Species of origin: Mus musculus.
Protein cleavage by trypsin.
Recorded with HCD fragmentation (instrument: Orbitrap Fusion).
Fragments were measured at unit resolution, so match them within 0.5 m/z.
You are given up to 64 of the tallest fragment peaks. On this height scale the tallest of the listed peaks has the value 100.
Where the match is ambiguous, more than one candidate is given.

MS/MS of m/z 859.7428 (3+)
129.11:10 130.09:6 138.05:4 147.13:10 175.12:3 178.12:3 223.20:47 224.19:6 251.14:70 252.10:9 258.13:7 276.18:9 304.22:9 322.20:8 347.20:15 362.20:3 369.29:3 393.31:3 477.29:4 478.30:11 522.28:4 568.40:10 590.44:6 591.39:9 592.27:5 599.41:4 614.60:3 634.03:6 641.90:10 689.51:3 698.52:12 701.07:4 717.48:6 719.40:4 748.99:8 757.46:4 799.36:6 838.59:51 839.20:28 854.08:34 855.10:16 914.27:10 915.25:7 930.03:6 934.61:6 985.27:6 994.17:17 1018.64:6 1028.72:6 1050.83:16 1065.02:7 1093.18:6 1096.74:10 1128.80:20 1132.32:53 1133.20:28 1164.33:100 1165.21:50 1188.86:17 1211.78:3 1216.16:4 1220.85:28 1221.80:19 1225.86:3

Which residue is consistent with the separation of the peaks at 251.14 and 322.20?
Measured gap 71.06 versus residue mass 71.04: a match to alanine (A).

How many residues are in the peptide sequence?
A total of 22 residues.

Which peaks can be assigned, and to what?
147.13 = y1, 276.18 = y2, 347.20 = y3, 478.30 = y4, 591.39 = y5, 719.40 = y6, 934.61 = y8, 1028.72 = y17++, 1093.18 = y18++, 1128.80 = y19++, 1164.33 = y20++, 1220.85 = y21++, 251.14 = b2, 322.20 = b3, 393.31 = b4, 522.28 = b5, 568.40 = b10++, 634.03 = b11++, 698.52 = b12++, 748.99 = b13++, 930.03 = b16++, 994.17 = b17++, 1050.83 = b18++, 1216.16 = b21++, 129.11 = y1-H2O, 258.13 = y2-H2O, 304.22 = b3-H2O, 689.51 = b12-H2O++, 223.20 = a2, 854.08 = parent-H2O+++

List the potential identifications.
HLAAENRLTEMETM(+15.99)QSQLMAEK, high, 90%; HLAAENRLTEM(+15.99)ETMQSQLMAEK, very low, 10%
The site of the modification is ambiguous.

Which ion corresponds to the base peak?
The identity of the m/z 1164.33 peak is y20++: the last 20 residues (AAENRLTEMETMQSQLMAEK), charge 2+.

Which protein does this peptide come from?
Myosin-9 (Myh9, Q8VDD5), residues 861 to 882.